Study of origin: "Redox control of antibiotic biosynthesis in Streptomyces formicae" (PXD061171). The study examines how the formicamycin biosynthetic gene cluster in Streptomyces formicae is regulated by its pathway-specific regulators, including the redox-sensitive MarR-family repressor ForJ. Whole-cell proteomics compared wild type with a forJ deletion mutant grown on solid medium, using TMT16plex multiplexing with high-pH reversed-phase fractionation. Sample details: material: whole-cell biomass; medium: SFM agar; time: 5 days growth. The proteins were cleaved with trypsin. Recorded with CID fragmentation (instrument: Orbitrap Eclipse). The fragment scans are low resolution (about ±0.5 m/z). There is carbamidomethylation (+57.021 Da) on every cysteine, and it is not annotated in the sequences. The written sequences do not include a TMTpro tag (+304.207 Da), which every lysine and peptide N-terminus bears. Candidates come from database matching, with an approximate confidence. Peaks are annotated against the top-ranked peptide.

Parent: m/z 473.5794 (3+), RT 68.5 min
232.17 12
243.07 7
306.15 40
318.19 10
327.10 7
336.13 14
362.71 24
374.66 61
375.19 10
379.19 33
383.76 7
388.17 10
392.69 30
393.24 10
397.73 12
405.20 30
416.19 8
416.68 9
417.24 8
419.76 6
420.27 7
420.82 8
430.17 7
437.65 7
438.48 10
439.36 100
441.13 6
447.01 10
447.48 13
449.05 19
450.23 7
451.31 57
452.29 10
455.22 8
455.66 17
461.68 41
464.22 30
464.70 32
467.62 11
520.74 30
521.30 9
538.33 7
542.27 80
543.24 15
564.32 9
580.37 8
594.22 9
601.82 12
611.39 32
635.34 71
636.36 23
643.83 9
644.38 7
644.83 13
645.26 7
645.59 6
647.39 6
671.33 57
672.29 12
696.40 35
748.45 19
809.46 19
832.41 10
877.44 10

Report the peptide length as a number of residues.
It contains 10 residues.

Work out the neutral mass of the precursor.
1417.716 Da; that is (m/z − 1.00728) times 3.

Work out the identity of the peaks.
232.17 = y2, 379.19 = y3, 542.27 = y4, 671.33 = y5, 336.13 = y5^2, 392.69 = y6^2, 564.32 = b3, 635.34 = b4, 748.45 = b5, 374.66 = b5^2, 877.44 = b6, 439.36 = b6^2, 520.74 = b7^2, 594.22 = b8^2, 383.76 = y6-H2O^2, 430.17 = b6-H2O^2, 467.62 = p-H2O^3, 543.24 = y4 isotope, 636.36 = b4 isotope, 672.29 = y5 isotope

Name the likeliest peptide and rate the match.
1. SDGALEYFGR (99%)